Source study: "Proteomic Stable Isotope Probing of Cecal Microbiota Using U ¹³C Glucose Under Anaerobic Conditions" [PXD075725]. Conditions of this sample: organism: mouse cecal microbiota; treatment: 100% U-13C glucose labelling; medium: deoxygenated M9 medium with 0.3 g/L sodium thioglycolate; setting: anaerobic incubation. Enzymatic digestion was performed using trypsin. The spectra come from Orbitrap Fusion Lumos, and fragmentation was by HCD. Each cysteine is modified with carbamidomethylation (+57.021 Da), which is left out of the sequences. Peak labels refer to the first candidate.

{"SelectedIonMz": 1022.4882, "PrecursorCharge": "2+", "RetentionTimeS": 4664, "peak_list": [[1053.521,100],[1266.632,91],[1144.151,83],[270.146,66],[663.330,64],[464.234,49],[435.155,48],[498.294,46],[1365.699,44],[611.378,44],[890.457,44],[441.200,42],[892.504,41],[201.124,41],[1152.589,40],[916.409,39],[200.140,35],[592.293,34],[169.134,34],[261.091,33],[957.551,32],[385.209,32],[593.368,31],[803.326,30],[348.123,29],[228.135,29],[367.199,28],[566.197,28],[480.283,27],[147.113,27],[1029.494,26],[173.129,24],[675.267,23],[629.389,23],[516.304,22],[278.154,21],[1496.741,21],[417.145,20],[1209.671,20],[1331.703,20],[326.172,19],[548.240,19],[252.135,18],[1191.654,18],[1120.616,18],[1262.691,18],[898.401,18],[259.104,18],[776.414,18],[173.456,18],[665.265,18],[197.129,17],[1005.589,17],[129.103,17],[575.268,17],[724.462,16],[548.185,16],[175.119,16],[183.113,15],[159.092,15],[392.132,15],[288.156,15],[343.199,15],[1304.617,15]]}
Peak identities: 129.103 [y1-H2O] | 147.113 [y1] | 159.092 [imm. W] | 173.129 [a2] | 183.113 [b2-H2O] | 201.124 [b2] | 270.146 [b3-H2O] | 278.154 [y2] | 288.156 [b3] | 348.123 [SME internal] | 392.132 [MEM internal] | 435.155 [SSME internal] | 464.234 [y3] | 548.240 [b5] | 575.268 [y4-NH3] | 592.293 [y4] | 663.330 [y5] | 776.414 [y6] | 890.457 [y7] | 1053.521 [y8] | 1152.589 [y9] | 1266.632 [y10] | 1365.699 [y11] | 1496.741 [y12]
Potential peptides:
* ISSMEMVNVYNIAQWMK (confidence 99%)
Elemental formula: C90H142N22O26S3
Error: -0.5 ppm
Cleavages seen: 14 of 16
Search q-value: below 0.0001
Precursor neutral mass: 2042.962 Da